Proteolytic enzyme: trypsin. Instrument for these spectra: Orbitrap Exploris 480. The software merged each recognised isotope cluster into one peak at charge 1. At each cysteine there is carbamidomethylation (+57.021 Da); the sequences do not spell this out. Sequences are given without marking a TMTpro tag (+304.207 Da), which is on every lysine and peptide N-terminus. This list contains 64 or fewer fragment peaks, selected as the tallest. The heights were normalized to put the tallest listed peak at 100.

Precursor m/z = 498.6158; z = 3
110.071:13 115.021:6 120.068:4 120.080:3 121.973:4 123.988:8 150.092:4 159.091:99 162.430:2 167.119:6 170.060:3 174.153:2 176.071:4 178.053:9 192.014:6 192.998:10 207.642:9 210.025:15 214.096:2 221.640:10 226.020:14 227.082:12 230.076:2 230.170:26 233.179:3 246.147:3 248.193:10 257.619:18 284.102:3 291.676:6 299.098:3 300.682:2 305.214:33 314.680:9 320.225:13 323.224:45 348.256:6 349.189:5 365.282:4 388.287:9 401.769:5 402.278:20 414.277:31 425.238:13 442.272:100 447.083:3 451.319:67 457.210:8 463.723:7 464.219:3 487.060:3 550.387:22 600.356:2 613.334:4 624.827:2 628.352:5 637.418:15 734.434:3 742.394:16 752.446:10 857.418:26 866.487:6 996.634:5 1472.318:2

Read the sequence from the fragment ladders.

The precursor at m/z 498.6158, charge 3+, has a neutral mass of 1492.826 Da.

y ladder from the C-terminus, baseline water + proton = 19.018:
y1 451.319: +432.301 = K(+304.21)
y2 550.387: +99.068 = V
y3 637.418: +87.031 = S
y4 752.446: +115.028 = D
y5 866.487: +114.041 = N
From the last y ion up to MH+: 627.35 = possibly H + W, after taking off the terminal +304.21

b series, read from the N-terminus, starting from a proton (1.007):
b1 442.272: +441.265 = H with the terminal +304.21
b2 628.352: +186.080 = W
b3 742.394: +114.042 = N
b4 857.418: +115.024 = D
The gap from the last b ion to the whole peptide (MH+, less water) is 618.40, which corresponds to an unread stretch

The matching sequence is HWNDSVK, which has a calculated mass of 1492.828 Da.

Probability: 99%
Peaks accounted for: 451.319 y1, 550.387 y2, 637.418 y3, 752.446 y4, 866.487 y5, 442.272 b1, 221.640 b1++, 628.352 b2, 314.680 b2++, 742.394 b3, 857.418 b4, 734.434 y4-H2O, 425.238 y5-NH3++, 463.723 b5-H2O++, 464.219 b5-NH3++, 414.277 a1, 600.356 a2, 230.076 int(ND), 110.071 immonium H, 159.091 immonium W, 305.214 cleaved tag